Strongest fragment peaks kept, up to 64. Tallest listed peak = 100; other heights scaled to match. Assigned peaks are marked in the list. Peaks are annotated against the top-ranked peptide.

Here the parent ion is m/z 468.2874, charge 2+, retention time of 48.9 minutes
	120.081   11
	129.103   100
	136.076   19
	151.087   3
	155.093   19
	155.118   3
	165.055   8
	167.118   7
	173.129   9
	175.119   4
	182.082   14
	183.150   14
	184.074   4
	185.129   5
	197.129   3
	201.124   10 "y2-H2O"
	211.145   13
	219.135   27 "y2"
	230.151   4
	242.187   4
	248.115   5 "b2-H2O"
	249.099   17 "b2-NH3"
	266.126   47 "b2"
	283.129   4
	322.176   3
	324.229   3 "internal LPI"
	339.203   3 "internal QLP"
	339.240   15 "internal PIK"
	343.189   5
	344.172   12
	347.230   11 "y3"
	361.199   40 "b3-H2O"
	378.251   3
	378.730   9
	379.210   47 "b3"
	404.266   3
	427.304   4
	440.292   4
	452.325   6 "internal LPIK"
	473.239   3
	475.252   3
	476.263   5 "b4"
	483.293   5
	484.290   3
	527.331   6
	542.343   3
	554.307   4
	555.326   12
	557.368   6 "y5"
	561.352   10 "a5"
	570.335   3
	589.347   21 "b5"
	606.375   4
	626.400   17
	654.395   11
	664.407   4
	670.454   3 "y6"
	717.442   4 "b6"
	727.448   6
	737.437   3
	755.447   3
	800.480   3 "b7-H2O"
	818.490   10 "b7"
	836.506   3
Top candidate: HQLPIKTV
ID confidence: secure, 99%
Alternative assignments: n/a
Calculated mass: 934.5600 Da; Error: +0.3 ppm; Share of listed intensity explained: 43%; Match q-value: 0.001; Protein's organism: Homo sapiens; Measured neutral mass: 934.560 Da; Residues whose order the peaks leave open: H1-Q2

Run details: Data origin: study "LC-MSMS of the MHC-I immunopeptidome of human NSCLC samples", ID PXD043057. The sample material stems from Homo sapiens. Sample details: material: lung tumor tissue; clinical group: non-small cell lung carcinoma; extract: MHC class I immunoprecipitation (W6/32), eluted peptides. Prep note: protease digestion skipped. The spectra were recorded on orbitrap.